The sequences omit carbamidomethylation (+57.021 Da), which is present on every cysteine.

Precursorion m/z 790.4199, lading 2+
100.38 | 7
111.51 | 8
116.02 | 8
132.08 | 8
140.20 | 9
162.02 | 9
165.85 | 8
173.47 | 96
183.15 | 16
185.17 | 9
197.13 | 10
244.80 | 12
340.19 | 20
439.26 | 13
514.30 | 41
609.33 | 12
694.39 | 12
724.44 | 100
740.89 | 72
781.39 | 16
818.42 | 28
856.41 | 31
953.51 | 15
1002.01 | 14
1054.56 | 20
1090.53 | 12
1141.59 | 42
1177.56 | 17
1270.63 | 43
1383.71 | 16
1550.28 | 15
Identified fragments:
y4	514.30
y6 +PL	724.44
y8 +ND	953.51
y9 +T	1054.56
y10 +S	1141.59
y11 +E	1270.63
y12 +I	1383.71
y13++ +P	740.89
b2 +VP	197.13
b4 +IE	439.26
b8	856.41
b6-H2O	609.33
int(PIE)	340.19
Interpretation: VPIESTNDPLPLER (confidence 0.99)
Precursor mass error: -0.1 ppm
Intensity explained: 59%
Bonds covered: 8 of 13
Protein match: DUF3210 family protein (aim21, B6K644)
Residues: 264-277
Order not fixed by the main ion series: N7-D8, P9-L10, P11-R14

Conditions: Derived from Schizosaccharomyces japonicus. Experimental condition: material: vegetative cells; genotype: Pab2-TurboID fusion; treatment: bait: Pab2-TurboID proximity labeling; extract: streptavidin enrichment of biotinylated proteins. Proteolysis: trypsin. How were the spectra acquired? On Orbitrap Fusion, using HCD.